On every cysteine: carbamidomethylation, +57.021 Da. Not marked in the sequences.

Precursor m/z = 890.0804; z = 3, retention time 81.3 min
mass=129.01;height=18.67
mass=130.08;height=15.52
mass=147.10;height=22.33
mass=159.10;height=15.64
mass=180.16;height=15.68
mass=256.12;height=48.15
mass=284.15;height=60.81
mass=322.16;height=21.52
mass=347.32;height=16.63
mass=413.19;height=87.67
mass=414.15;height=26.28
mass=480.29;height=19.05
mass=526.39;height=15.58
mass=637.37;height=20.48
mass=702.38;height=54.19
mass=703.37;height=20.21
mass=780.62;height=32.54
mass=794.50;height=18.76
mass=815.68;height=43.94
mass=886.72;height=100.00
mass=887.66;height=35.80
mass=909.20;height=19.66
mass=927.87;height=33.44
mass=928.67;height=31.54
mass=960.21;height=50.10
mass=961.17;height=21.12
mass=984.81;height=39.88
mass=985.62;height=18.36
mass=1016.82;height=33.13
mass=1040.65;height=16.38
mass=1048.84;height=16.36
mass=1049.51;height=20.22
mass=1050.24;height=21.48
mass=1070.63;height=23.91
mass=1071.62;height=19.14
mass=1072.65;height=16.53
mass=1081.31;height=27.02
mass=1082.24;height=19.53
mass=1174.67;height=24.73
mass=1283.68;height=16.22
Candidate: (-17.03)-QLPWEIM(+15.99)PDLYFYRDPEEAEK
Confidence: near certain, 99%
Modified residues: cyclisation to pyroglutamate on the N-terminus and oxidation on M7 | Monoisotopic mass: 2667.2203 Da | Source protein: Small ribosomal subunit protein uS2 (A0A913XE13) | Species: Exaiptasia diaphana
Fragment ions: y(1)-H2O = 129.01, y(1) = 147.10, immonium W = 159.10, b(3) = 322.16, y(3) = 347.32, a(4) = 480.29, b(5) = 637.37, y(6) = 702.38, y(6) M+1 = 703.37, y(12)++ = 780.62, y(19)+++ = 815.68, y(14)++ = 886.72, y(15)++ = 960.21, y(16)++ = 1016.82, y(17)++ = 1081.31, y(10) = 1283.68

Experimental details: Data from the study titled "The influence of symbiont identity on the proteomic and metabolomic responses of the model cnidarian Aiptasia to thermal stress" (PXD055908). Source species: Exaiptasia diaphana. Experimental condition: material: host tissue fraction (symbionts removed). Proteins were proteolysed with trypsin. How were the spectra acquired? On Orbitrap Fusion Lumos, using HCD. Fragment tolerance: 0.5 m/z.